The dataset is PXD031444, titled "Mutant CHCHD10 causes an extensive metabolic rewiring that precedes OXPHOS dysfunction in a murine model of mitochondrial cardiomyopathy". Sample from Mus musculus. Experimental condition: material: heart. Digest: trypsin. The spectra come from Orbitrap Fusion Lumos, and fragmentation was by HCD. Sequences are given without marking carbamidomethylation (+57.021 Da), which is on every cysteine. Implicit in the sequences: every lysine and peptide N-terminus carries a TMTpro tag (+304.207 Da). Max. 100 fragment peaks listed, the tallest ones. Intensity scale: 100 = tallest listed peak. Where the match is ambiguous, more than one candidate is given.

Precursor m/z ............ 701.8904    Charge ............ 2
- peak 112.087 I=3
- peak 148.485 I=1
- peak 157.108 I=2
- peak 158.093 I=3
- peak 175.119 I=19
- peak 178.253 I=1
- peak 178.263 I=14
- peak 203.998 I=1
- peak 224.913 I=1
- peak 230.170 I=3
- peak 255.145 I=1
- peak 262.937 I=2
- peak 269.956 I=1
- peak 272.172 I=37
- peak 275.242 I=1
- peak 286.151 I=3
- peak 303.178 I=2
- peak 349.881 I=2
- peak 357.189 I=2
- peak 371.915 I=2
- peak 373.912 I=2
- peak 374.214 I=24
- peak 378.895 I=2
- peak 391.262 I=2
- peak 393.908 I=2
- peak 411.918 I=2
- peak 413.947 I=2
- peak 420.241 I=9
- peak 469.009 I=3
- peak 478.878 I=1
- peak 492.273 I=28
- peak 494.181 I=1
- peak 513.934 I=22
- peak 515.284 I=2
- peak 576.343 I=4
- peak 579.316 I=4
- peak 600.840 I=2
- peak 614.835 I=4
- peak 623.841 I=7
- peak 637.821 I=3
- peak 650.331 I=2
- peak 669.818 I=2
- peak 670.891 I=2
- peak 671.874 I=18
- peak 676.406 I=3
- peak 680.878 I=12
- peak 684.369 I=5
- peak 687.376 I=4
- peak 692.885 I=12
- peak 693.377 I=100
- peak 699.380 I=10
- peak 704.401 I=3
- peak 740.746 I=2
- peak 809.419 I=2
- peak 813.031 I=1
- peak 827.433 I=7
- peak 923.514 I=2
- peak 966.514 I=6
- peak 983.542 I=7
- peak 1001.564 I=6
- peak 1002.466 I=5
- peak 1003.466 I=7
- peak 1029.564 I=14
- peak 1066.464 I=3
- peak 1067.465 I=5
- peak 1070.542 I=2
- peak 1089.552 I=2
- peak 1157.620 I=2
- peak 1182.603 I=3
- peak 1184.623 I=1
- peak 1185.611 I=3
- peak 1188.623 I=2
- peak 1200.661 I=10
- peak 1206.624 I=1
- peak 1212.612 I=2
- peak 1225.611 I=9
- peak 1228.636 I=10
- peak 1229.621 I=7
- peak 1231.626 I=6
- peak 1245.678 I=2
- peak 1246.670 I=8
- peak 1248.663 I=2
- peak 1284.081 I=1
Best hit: DRQPVEAGAR, probability 99%
Chemical formula: C52[13C]7H100N18[15N]2O19 | Calculated monoisotopic mass: 1401.7649 Da | Explained intensity: 52% | Protein match: Obscurin (Obscn, A2AAJ9) | Protein positions: 45-54 | Measured neutral mass: 1401.766 Da
Interpreted peaks: {"imm(R-NH3)": 112.087, "y1-H2O": 157.108, "y1-NH3": 158.093, "y1": 175.119, "y3-NH3": 286.151, "y3": 303.178, "y4-NH3": 357.189, "y4": 374.214, "b1": 420.241, "y9++": 492.273, "b6++": 515.284, "b2": 576.343, "b8++": 579.316, "b9++": 614.835, "a3": 676.406, "b3-NH3": 687.376, "precursor-H2O++": 692.885, "precursor-NH3++": 693.377, "y7": 699.380, "b3": 704.401, "y8-H2O": 809.419, "y8": 827.433, "y9-NH3": 966.514, "y9": 983.542, "a6": 1001.564, "b6": 1029.564, "b8": 1157.620}